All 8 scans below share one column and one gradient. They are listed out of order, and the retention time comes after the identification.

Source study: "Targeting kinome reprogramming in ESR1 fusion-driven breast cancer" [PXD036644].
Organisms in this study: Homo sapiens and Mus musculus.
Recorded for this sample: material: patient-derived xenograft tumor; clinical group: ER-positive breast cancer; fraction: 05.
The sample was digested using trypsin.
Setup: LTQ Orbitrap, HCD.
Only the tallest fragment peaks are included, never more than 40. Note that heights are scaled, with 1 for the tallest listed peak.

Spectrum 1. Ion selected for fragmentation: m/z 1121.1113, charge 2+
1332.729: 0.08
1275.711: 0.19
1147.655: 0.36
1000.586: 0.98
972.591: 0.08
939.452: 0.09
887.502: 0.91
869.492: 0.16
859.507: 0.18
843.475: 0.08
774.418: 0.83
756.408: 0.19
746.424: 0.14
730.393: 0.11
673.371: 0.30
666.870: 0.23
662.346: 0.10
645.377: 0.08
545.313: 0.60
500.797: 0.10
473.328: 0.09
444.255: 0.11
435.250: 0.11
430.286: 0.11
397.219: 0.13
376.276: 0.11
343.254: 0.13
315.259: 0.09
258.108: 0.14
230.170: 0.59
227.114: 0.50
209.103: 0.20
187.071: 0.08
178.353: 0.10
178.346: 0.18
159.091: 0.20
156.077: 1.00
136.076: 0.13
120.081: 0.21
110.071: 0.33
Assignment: [+229.1629]-LSDQTILFQGAGEAALGIAH
Confidence in the match: 0.99
Peak identities:
m/z 110.07: imm H
m/z 120.08: imm F
m/z 156.08: y1
m/z 187.07: GE internal
m/z 209.10: y2-H2O
m/z 227.11: y2
m/z 230.17: intact tag
m/z 258.11: AGE internal
m/z 315.26: a1
m/z 343.25: b1
m/z 397.22: y4
m/z 430.29: b2
m/z 545.31: b3
m/z 645.38: a4
m/z 673.37: b4
m/z 746.42: a5
m/z 756.41: b5-H2O
m/z 774.42: b5
m/z 859.51: a6
m/z 869.49: b6-H2O
m/z 887.50: b6
m/z 972.59: a7
m/z 1000.59: b7
m/z 1147.66: b8
m/z 1275.71: b9
m/z 1332.73: b10
RT (min): 93.6

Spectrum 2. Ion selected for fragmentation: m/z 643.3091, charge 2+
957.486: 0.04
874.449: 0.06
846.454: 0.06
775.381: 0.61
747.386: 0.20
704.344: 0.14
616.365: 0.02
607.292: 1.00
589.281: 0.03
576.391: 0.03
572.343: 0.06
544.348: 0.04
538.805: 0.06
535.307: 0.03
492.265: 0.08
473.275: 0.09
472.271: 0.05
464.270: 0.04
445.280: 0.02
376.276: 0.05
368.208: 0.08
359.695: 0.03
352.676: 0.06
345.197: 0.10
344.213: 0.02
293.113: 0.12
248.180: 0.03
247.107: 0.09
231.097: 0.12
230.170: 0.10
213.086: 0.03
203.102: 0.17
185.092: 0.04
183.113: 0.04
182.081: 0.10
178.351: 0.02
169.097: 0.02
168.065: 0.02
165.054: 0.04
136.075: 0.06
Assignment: [+229.1629]-DFDPAVTEY
Confidence in the match: 0.99
Peak identities:
m/z 136.08: imm Y
m/z 169.10: PA internal
m/z 182.08: y1
m/z 185.09: DP-CO internal
m/z 203.10: TE-CO internal
m/z 213.09: DP internal
m/z 230.17: intact tag
m/z 231.10: TE internal
m/z 293.11: y2-H2O
m/z 345.20: b1
m/z 464.27: a2
m/z 492.27: b2
m/z 589.28: b3-H2O
m/z 607.29: b3
m/z 704.34: b4
m/z 747.39: a5
m/z 775.38: b5
m/z 846.45: a6
m/z 874.45: b6
m/z 957.49: b7-H2O
RT (min): 66.6

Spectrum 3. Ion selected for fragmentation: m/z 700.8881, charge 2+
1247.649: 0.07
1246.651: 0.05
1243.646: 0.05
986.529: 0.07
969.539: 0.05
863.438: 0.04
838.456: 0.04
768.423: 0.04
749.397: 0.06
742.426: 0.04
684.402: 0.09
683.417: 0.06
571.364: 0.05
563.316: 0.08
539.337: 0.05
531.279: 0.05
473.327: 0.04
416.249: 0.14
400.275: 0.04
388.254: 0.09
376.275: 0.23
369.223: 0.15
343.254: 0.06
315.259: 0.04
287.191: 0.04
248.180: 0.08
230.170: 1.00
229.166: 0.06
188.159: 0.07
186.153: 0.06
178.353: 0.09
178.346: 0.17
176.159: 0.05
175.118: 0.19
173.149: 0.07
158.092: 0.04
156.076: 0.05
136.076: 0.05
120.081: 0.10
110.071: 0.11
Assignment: [+229.1629]-WFANNYK[+229.1629]
Confidence in the match: 0.95
Peak identities:
m/z 120.08: imm F
m/z 136.08: imm Y
m/z 230.17: intact tag
m/z 376.28: y1
m/z 388.25: a1
m/z 416.25: b1
m/z 539.34: y2
m/z 563.32: b2
m/z 838.46: y5
RT (min): 60.6

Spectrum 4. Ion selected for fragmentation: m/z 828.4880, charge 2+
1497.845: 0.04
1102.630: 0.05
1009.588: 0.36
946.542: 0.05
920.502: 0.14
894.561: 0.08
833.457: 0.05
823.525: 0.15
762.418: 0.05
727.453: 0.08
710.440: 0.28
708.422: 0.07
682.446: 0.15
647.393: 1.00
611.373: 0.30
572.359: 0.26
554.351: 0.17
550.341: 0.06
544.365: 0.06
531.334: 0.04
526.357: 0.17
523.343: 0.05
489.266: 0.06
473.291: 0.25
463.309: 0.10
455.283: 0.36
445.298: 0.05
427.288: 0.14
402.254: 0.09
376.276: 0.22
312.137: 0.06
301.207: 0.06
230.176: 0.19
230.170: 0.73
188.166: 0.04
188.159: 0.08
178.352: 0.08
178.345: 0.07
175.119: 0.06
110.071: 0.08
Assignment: [+229.1629]-PQVGVIADPSSK[+229.1629]
Confidence in the match: 0.99
Peak identities:
m/z 230.17: intact tag
m/z 376.28: y1
m/z 427.29: a2
m/z 445.30: y2-H2O
m/z 455.28: b2
m/z 463.31: y2
m/z 526.36: a3
m/z 550.34: y3
m/z 554.35: b3
m/z 611.37: b4
m/z 647.39: y4
m/z 682.45: a5
m/z 710.44: b5
m/z 762.42: y5
m/z 823.53: b6
m/z 833.46: y6
m/z 894.56: b7
m/z 946.54: y7
m/z 1009.59: b8
m/z 1102.63: y9
RT (min): 53.3

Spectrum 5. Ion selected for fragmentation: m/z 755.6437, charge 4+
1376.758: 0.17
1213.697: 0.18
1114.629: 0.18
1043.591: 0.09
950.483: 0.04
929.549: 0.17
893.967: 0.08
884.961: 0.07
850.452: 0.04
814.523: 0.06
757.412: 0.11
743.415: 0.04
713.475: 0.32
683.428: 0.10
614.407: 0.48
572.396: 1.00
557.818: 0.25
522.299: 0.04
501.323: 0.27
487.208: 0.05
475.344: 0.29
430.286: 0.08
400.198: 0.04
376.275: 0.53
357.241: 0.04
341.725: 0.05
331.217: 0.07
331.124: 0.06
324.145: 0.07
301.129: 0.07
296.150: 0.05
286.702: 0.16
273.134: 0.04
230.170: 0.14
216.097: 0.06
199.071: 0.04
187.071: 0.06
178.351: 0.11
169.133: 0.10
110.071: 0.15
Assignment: [+229.1629]-TVALVTDNAVYHWSMEGESQPVK[+229.1629]
Confidence in the match: 0.99
Peak identities:
m/z 110.07: imm H
m/z 187.07: EG internal
m/z 216.10: SQ internal
m/z 230.17: intact tag
m/z 273.13: YH-CO internal
m/z 286.70: y3 2+
m/z 296.15: HW-CO internal
m/z 301.13: YH internal
m/z 324.15: HW internal
m/z 331.12: TDN internal
m/z 331.22: b1
m/z 376.28: y1
m/z 400.20: VYH internal
m/z 430.29: b2
m/z 475.34: y2
m/z 487.21: YHW internal
m/z 501.32: b3
m/z 572.40: y3
m/z 614.41: b4
m/z 683.43: y4-NH3
m/z 713.48: b5
m/z 757.41: b12 2+
m/z 814.52: b6
m/z 850.45: b13 2+
m/z 884.96: b14-H2O 2+
m/z 893.97: b14 2+
m/z 929.55: b7
m/z 950.48: b15-H2O 2+
m/z 1043.59: b8
m/z 1114.63: b9
m/z 1213.70: b10
m/z 1376.76: b11
RT (min): 80.4

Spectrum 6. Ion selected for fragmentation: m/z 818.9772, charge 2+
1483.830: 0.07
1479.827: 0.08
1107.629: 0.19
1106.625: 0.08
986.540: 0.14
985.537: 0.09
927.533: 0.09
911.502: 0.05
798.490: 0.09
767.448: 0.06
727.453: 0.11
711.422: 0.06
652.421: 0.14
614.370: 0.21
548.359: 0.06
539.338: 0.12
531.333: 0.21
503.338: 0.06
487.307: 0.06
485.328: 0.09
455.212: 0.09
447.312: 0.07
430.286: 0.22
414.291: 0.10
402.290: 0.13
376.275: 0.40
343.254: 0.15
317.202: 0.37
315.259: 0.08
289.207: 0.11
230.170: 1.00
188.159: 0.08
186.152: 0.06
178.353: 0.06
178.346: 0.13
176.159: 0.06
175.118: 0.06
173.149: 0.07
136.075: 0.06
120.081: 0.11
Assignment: [+229.1629]-SITPLEDLYK[+229.1629]
Confidence in the match: 0.99
Peak identities:
m/z 136.08: imm Y
m/z 230.17: intact tag
m/z 289.21: a1
m/z 317.20: b1
m/z 376.28: y1
m/z 402.29: a2
m/z 430.29: b2
m/z 455.21: PLED internal
m/z 503.34: a3
m/z 531.33: b3
m/z 539.34: y2
m/z 652.42: y3
m/z 767.45: y4
m/z 985.54: b7
m/z 1106.63: y7
RT (min): 78.2

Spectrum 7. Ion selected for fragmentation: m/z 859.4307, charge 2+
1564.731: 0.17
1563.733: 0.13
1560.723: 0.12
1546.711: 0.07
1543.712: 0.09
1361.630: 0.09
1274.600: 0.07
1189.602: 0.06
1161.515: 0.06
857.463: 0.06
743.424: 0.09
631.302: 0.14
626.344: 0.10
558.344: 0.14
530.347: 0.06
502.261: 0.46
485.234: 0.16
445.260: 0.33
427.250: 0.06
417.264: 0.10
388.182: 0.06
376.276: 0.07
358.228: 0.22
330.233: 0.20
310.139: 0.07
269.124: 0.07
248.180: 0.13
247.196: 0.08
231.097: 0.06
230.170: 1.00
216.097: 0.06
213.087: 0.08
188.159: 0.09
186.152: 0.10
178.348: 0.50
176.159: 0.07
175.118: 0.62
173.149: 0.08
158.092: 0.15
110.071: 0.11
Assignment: [+229.1629]-QSIGQNTEEPTER
Confidence in the match: 0.99
Peak identities:
m/z 158.09: y1-NH3
m/z 175.12: y1
m/z 213.09: TE-H2O internal
m/z 216.10: NT internal
m/z 230.17: intact tag
m/z 231.10: TE internal
m/z 330.23: a1
m/z 358.23: b1
m/z 388.18: y3-NH3
m/z 417.26: a2
m/z 427.25: b2-H2O
m/z 445.26: b2
m/z 485.23: y4-NH3
m/z 502.26: y4
m/z 530.35: a3
m/z 558.34: b3
m/z 631.30: y5
m/z 743.42: b5
m/z 857.46: b6
RT (min): 29.2

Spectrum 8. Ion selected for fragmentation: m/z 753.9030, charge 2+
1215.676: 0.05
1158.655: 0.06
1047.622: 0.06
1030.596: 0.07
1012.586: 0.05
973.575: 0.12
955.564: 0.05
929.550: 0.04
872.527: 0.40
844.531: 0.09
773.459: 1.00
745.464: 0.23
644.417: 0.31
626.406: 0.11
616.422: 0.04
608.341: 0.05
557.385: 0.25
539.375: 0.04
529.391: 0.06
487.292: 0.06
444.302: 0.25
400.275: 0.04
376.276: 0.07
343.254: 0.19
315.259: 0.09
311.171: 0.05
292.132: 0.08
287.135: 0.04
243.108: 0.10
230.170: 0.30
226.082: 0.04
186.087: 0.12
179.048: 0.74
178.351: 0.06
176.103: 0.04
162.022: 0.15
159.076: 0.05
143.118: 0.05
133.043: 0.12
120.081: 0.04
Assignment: [+229.1629]-LTLSEVTGQGLC[+57.0215]
Confidence in the match: 0.99
Peak identities:
m/z 133.04: imm C(cam)
m/z 159.08: TG internal
m/z 179.05: y1
m/z 186.09: GQ internal
m/z 230.17: intact tag
m/z 243.11: GQG internal
m/z 287.14: TGQ internal
m/z 292.13: y2
m/z 315.26: a1
m/z 343.25: b1
m/z 444.30: b2
m/z 529.39: a3
m/z 539.38: b3-H2O
m/z 557.39: b3
m/z 616.42: a4
m/z 626.41: b4-H2O
m/z 644.42: b4
m/z 745.46: a5
m/z 773.46: b5
m/z 844.53: a6
m/z 872.53: b6
m/z 955.56: b7-H2O
m/z 973.58: b7
m/z 1012.59: b8-H2O
m/z 1030.60: b8
m/z 1158.66: b9
m/z 1215.68: b10
RT (min): 81.6